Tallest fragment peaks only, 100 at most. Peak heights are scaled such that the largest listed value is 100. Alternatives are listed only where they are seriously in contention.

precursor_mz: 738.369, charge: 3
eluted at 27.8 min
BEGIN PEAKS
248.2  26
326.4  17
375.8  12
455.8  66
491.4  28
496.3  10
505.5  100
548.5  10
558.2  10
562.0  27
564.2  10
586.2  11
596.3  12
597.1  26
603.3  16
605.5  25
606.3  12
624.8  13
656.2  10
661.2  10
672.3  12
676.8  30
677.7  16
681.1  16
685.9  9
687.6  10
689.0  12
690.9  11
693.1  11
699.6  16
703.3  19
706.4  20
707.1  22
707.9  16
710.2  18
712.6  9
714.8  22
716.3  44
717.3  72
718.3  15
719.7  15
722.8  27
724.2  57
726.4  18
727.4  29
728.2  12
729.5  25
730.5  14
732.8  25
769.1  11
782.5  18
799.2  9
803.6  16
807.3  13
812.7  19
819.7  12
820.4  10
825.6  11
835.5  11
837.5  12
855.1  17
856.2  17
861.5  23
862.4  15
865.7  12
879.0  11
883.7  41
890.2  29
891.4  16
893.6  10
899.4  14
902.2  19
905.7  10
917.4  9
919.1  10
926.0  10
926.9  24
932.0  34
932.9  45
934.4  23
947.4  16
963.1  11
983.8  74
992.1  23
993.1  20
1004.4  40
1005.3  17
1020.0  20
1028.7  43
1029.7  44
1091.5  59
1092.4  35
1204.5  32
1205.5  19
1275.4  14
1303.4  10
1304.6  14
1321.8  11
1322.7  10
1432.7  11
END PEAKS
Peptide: (tmt)-GGSHTIQVISGC(nem)EVGSDGR, 0.99
Modified residues: a TMT 6/10/11-plex tag on the N-terminus and N-ethylmaleimide on C12
Formula: C88[13C]4H150N27[15N]O33S
Theoretical neutral mass: 2212.0745 Da
Bonds covered: 9 of 18
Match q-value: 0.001
Precursor neutral mass: 2212.085 Da
Order not fixed by the main ion series: G1-I6, C12-E13, G15-G18
Explained peaks: 455.8: b7 2+ | 491.4: y5 | 505.5: b8 2+ | 562.0: b9 2+ | 605.5: b10 2+ | 716.3: y13 2+ | 782.5: b6 | 812.7: b13 2+ | 947.4: y8 | 1004.4: y9 | 1005.3: y9 iso1 | 1020.0: b18 2+ | 1091.5: y10 | 1092.4: y10 iso1 | 1204.5: y11 | 1205.5: y11 iso1

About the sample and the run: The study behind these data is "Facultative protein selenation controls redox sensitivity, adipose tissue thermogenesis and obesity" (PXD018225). This one is from Mus musculus. Proteins were subjected to digestion with trypsin. Instrument: LTQ Orbitrap Velos, CID. Expect fragment mass errors of up to 0.5 m/z.